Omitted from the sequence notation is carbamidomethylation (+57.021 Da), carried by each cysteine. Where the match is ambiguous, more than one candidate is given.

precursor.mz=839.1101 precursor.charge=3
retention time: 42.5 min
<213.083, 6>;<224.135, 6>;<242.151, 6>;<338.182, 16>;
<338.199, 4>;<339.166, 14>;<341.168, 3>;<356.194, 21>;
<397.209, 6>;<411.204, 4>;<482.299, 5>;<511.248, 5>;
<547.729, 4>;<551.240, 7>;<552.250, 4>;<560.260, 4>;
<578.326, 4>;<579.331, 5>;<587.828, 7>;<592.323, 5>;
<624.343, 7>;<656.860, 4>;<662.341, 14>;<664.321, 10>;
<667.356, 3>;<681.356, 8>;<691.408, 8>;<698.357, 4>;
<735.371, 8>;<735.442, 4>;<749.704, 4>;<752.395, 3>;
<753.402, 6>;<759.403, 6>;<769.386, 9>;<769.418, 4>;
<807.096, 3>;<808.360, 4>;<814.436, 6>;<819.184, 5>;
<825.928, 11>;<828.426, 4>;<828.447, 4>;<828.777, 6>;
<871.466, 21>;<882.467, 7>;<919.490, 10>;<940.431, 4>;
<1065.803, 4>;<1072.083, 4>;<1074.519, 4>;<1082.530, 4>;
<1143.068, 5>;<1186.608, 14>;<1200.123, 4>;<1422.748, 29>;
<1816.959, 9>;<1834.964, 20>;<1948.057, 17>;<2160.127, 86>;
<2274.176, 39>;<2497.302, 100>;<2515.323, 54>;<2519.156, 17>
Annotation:
  814.436 y8
  871.466 y9 +G
  1186.608 y12 +LSD
  662.341 y13++ +H
  1422.748 y14 +V
  769.386 y15++ +D
  825.928 y16++ +I
  882.467 y17++ +L
  1834.964 y18 +A
  1948.057 y19 +L
  2160.127 y21 +PD
  2274.176 y22 +N
  242.151 b2 +QL
  356.194 b3 +N
  681.356 b6 +PDL
  752.395 b7 +A
  1816.959 y18-H2O
  338.182 b3-H2O
  339.166 b3-NH3
  735.371 b7-NH3
  2515.323 p
  397.209 internal PDLA
Rank 1: QLNPDLALIDVHLSDGPTGVDVAR
Conf.: almost certain
Mods: none
Molecular formula: C109H179N31O37
Monoisotopic mass: 2514.3078 Da
Error: +0.3 ppm
Matched intensity: 57%
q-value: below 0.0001
Protein match: Two-component receiver domain protein LovR (lovR, A0A0H3C6F4)
Protein positions: 48-71
Taxon: Caulobacter vibrioides

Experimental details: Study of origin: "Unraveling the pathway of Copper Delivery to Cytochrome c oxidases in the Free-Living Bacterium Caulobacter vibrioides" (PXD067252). Sample origin: Caulobacter vibrioides NA1000. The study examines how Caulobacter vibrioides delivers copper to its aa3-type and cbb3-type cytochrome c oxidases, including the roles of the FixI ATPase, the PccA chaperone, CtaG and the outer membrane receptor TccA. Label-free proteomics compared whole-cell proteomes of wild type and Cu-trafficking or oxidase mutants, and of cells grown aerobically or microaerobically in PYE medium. The sample: strain: NA1000; material: whole cells. Digestion protease: trypsin. Spectrometer: timsTOF Pro.